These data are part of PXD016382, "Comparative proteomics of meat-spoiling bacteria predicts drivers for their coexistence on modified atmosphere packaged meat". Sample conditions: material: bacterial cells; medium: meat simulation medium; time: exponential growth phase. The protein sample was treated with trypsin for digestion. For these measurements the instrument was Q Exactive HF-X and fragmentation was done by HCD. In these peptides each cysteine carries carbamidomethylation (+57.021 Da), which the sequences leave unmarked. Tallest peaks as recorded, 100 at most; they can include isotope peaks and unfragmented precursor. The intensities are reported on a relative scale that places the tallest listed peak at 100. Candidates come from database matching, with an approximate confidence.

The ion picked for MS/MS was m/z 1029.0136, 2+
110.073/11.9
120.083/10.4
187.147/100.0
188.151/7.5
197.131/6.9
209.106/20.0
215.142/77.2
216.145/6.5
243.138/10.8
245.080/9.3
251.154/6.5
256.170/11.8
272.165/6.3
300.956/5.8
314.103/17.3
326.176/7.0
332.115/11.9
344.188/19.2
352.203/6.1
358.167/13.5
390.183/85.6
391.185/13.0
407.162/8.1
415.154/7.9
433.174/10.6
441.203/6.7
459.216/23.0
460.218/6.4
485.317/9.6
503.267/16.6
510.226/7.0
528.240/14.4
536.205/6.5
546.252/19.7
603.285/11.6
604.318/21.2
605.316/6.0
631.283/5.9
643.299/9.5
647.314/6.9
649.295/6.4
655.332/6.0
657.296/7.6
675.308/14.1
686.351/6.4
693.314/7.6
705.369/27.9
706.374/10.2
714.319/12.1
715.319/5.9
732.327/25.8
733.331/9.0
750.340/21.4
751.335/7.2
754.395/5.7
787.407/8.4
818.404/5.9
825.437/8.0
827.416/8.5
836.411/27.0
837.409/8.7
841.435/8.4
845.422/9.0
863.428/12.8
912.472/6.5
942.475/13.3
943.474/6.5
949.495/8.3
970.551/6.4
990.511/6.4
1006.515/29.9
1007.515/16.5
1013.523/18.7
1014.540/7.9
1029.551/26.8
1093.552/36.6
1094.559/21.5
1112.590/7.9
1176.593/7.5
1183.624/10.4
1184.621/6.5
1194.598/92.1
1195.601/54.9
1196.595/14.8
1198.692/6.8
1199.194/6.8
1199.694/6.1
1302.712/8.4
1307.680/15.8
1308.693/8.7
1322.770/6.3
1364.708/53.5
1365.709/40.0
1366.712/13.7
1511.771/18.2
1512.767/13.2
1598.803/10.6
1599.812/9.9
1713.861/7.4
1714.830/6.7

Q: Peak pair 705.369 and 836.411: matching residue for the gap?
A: The gap is 131.042, which matches methionine (M), residue mass 131.040.

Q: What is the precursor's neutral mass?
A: 2056.013 Da, the result of (m/z minus 1.00728) times 2.

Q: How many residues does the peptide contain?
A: Number of residues: 19.

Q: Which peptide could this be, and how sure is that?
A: TLEDSFGITSGLMTTIHAY
Estimated confidence: 99%

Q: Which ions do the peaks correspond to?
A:
imm(H)	110.073
imm(F)	120.083
a2	187.147
a2+i	188.151
b2-H2O	197.131
int(HA)	209.106
b2	215.142
b2+i	216.145
int(LE)	243.138
int(ED)	245.080
int(IH)	251.154
int(GIT)	272.165
int(EDS-H2O)	314.103
b3-H2O	326.176
int(EDS)	332.115
b3	344.188
int(TIH)	352.203
int(LED)	358.167
y3	390.183
y3+i	391.185
int(DSFG)	407.162
b4-H2O	441.203
b4	459.216
b4+i	460.218
y4	503.267
b5-H2O	528.240
b5	546.252
y5	604.318
y5+i	605.316
b6-H2O	675.308
b6	693.314
y6	705.369
y6+i	706.374
b7-H2O	732.327
b7-H2O+i	733.331
b7	750.340
y7-H2O	818.404
y7	836.411
y7+i	837.409
b8-H2O	845.422
b8	863.428
y8	949.495
y9	1006.515
y9+i	1007.515
y10	1093.552
y10+i	1094.559
y11-H2O	1176.593
y11	1194.598
y11+i	1195.601
y11+2i	1196.595
y12	1307.680
y12+i	1308.693
y13	1364.708
y13+i	1365.709
y13+2i	1366.712
y14	1511.771
y14+i	1512.767
y15	1598.803
y15+i	1599.812

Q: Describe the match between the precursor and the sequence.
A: The computed m/z is 1028.9984; the error is therefore +14.7 ppm.